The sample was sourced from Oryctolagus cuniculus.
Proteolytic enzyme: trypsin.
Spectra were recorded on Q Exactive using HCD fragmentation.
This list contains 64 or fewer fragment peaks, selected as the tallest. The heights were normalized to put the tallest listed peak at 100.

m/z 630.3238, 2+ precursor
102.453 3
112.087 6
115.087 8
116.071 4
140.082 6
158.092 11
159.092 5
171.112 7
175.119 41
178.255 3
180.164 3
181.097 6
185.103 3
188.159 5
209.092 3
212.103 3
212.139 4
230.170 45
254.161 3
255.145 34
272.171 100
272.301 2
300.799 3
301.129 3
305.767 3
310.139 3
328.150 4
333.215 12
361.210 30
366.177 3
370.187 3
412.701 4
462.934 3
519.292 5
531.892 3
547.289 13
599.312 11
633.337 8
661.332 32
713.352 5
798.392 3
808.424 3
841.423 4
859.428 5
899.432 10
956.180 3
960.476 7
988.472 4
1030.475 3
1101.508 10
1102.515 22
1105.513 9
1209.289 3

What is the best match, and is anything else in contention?
(+229.16)-MWNPTEPR - high

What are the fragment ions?
175.119 [y(1)+ +R], 272.171 [y(2)+ +P], 599.312 [y(5)+ +PTE], 713.352 [y(6)+ +N], 899.432 [y(7)+ +W], 361.210 [b(1)+ +(+229.16)-M], 547.289 [b(2)+ +W], 661.332 [b(3)+ +N], 859.428 [b(5)+ +PT], 988.472 [b(6)+ +E], 158.092 [y(1)-NH3+], 254.161 [y(2)-H2O+], 255.145 [y(2)-NH3+], 841.423 [b(5)-H2O+], 333.215 [a(1)+], 519.292 [a(2)+], 633.337 [a(3)+], 960.476 [a(6)+], 212.103 [internal NP], 301.129 [internal WN], 310.139 [internal PTE-H2O], 328.150 [internal PTE], 112.087 [immonium R-NH3], 159.092 [immonium W], 230.170 [tag ion]

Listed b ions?
b1, b2, b3, b5 and b6.

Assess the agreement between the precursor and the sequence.
-0.1 ppm, based on a calculated m/z of 630.3238.

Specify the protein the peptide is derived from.
Transmembrane protein 143 (TMEM143, A0A5F9CHD5), residues 81 to 88.